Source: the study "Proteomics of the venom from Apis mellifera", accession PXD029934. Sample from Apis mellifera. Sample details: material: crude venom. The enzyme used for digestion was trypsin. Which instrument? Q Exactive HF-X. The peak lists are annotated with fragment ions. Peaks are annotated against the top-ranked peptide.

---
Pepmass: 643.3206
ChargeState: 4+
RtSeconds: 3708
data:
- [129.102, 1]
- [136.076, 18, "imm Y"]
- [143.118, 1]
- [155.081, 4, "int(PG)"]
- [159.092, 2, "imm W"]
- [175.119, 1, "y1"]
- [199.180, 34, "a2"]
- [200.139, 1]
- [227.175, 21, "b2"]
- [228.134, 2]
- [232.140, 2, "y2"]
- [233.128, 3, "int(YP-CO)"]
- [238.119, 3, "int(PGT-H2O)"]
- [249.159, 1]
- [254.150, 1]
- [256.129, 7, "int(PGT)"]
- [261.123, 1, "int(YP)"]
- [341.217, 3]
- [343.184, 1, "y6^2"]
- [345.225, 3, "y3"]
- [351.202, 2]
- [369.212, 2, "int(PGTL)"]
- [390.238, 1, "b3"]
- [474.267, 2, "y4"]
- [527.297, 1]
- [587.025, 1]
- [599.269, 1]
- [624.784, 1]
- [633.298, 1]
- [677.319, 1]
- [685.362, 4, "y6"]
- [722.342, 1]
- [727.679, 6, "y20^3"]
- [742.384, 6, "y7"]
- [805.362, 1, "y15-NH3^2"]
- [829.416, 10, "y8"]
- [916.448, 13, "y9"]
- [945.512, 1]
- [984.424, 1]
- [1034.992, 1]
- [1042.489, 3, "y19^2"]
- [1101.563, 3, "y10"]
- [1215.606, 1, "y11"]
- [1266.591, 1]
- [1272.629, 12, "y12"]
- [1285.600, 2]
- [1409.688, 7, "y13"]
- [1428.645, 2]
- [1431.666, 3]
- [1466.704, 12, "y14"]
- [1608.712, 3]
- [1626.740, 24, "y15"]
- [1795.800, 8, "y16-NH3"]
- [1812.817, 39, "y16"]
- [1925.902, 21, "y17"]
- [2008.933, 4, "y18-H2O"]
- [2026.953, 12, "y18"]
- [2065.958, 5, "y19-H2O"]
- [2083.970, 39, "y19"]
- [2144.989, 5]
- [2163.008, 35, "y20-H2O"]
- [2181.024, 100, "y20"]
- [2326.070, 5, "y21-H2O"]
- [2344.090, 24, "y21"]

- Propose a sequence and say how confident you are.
  IIYPGTLWC(cam)GHGNK(cam)SSGPNELGR (0.90)

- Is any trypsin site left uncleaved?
  No missed cleavages.

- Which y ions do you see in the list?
  y1, y2, y3, y4, y6, y7, y8, y9, y10, y11, y12, y13, y14, y15, y16, y17, y18, y19, y20 and y21.